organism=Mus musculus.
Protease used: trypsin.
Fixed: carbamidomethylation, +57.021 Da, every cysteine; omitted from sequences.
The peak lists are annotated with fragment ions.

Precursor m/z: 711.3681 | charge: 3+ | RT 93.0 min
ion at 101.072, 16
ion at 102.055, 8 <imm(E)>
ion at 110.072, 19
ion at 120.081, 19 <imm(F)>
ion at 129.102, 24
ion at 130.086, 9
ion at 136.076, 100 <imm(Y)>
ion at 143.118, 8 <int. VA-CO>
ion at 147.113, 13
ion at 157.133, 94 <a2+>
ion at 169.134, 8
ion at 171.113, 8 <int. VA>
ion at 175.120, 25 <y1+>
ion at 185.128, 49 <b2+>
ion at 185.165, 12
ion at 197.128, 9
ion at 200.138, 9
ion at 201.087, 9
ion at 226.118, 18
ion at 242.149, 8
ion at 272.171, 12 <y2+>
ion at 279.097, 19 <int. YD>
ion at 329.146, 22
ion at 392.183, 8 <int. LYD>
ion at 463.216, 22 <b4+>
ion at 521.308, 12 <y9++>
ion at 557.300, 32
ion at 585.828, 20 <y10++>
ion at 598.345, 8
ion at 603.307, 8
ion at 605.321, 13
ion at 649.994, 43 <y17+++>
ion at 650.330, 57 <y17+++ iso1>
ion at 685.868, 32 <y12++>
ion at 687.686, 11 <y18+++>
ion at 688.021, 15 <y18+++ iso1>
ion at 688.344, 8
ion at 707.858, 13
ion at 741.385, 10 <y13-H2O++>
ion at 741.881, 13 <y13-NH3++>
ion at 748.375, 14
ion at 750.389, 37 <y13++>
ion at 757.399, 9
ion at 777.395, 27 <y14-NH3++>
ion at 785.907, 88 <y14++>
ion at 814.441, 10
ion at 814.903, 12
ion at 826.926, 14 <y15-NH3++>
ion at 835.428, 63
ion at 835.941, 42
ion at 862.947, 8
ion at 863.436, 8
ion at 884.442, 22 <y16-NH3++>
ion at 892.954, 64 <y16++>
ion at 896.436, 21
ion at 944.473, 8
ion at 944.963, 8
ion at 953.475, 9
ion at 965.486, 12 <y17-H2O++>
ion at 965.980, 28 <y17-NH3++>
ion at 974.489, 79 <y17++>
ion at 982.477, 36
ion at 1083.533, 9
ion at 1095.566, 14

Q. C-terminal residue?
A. Arginine (R).

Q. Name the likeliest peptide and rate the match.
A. {"ALYDVAEAEERFPAAARPR": "99%"}
Another precursor seems to contribute: AEQLFSSALCAAR (2+, m/z 712.35): 201.087: b2+; 329.146: b3+; 748.375: y7+; 982.477: y9+; 1095.566: y10+